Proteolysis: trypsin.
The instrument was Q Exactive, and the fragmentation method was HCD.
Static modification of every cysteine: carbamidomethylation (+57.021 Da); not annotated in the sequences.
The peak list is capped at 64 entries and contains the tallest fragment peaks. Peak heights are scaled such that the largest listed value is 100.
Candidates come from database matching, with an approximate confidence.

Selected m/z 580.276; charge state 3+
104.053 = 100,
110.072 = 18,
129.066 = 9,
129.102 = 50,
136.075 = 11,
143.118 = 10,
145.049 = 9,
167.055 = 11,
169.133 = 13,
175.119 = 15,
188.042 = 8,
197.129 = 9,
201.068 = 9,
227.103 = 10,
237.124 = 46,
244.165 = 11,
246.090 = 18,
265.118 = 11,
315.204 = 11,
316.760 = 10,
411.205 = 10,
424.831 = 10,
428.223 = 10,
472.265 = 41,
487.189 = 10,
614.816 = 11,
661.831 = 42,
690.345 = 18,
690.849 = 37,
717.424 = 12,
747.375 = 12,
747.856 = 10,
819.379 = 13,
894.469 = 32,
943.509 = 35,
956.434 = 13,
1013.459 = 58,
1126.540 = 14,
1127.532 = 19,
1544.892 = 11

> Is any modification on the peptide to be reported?
No, nothing to report.

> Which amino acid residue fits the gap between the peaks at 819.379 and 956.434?
It works out to 137.055, which fits histidine (H) (residue mass 137.059).

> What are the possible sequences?
MNNGPVLGHEEEVGTR, 99%

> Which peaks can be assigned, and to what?
  104.053 imm(M)
  110.072 imm(H)
  175.119 y1
  246.090 b2
  661.831 y12 2+
  690.345 y6
  747.375 y14 2+
  819.379 y7
  956.434 y8
  1013.459 y9
  1126.540 y10

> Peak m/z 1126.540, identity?
Assignment for m/z 1126.540: y10, i.e. the last 10 residues (LGHEEEVGTR), charge 1+.

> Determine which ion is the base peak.
The peak at m/z 104.053 is the ion imm(M), which here means the immonium ion of methionine.

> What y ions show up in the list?
y1, y6, y7, y8, y9, y10, y12 and y14.

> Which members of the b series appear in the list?
b2.